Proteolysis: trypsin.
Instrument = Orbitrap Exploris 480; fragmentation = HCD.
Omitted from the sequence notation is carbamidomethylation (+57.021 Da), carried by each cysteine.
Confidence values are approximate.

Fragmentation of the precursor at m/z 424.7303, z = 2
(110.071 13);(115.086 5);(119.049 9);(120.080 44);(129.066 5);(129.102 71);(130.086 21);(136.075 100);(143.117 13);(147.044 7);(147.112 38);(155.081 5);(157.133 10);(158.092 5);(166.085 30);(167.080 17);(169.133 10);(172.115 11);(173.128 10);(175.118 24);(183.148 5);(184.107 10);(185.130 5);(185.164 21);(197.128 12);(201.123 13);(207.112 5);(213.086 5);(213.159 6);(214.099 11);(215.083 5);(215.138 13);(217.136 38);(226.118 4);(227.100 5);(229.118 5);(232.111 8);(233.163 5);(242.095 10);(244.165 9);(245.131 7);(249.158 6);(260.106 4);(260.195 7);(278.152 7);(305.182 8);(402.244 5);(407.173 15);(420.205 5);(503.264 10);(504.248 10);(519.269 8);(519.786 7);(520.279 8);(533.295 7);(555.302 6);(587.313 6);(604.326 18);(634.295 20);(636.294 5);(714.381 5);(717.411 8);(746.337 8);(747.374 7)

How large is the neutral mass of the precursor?
The calculation (m/z − 1.00728) × 2 returns 847.446 Da.

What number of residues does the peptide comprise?
8 residues long.

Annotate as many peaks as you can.
y1+ +K at 147.112 | y3+ +GT at 305.182 | y4+ +D at 420.205 | y5+ +L at 533.295 | y6+ +A at 604.326 | y7+ +L at 717.411 | b2+ +ML at 245.131 | y1-H2O+ at 129.102 | y1-NH3+ at 130.086 | a2+ at 217.136

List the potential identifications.
* MLALDGTK: 99%